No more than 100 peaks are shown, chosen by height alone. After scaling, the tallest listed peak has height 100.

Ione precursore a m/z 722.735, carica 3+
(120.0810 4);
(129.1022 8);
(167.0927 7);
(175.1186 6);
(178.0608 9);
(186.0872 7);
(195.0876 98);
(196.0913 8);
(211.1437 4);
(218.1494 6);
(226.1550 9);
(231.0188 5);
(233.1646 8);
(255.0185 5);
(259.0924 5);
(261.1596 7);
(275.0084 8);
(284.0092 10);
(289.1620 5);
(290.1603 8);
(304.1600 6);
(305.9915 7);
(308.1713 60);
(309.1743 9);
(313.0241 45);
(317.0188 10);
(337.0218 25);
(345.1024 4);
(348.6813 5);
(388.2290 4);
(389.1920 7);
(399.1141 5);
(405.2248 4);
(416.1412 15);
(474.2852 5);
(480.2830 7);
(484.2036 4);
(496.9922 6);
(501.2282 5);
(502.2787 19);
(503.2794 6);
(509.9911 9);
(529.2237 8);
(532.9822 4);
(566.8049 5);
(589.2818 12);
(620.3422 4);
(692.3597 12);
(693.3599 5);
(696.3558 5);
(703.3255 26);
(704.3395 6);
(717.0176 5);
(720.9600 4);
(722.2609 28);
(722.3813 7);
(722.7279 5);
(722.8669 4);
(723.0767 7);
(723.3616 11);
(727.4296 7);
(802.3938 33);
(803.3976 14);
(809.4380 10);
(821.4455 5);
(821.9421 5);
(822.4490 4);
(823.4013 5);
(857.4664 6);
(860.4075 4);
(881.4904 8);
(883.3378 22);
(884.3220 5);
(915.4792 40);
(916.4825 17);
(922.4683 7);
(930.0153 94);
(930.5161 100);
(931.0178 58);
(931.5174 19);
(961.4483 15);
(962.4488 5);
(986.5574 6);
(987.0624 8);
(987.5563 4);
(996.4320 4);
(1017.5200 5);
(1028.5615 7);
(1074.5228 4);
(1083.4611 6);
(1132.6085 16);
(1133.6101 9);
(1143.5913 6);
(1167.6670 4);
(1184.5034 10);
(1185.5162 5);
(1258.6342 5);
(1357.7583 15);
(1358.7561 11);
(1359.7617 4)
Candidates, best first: {"GHIPPGHIPKPIVMPDYVAK": "99%"}
Modifications: none | Formula: C102H160N26O24S | Calculated mass: 2165.1820 Da | Cleavages seen: 12 of 19 | Source protein: MARVEL domain-containing protein 2 (MARVELD2, Q8N4S9) | Organism: Homo sapiens
Annotated peaks:
930.5161: y17^2 M+1
195.0876: b2
930.0153: y17^2
308.1713: b3
931.0178: y17^2 M+2
931.5174: y17^2 M+3
502.2787: b5
1132.6085: y10
1357.7583: y12
692.3597: y6
1358.7561: y12 M+1
809.4380: b8
226.1550: internal PK
1133.6101: y10 M+1
309.1743: b3 M+1
290.1603: b3-H2O
987.0624: y18^2 M+1
129.1022: y1-H2O
196.0913: b2 M+1
881.4904: y16^2
922.4683: y8
167.0927: a2
389.1920: internal PPGH
480.2830: y4
503.2794: b5 M+1
218.1494: y2
986.5574: y18^2
823.4013: y7
566.8049: y10^2
693.3599: y6 M+1
474.2852: a5
348.6813: b7^2
696.3558: b7
1359.7617: y12 M+2
405.2248: b4
620.3422: y17^3
211.1437: internal IP
987.5563: y18^2 M+2

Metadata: In terms of species, the sample is from Homo sapiens. Fragmentation was done with HCD.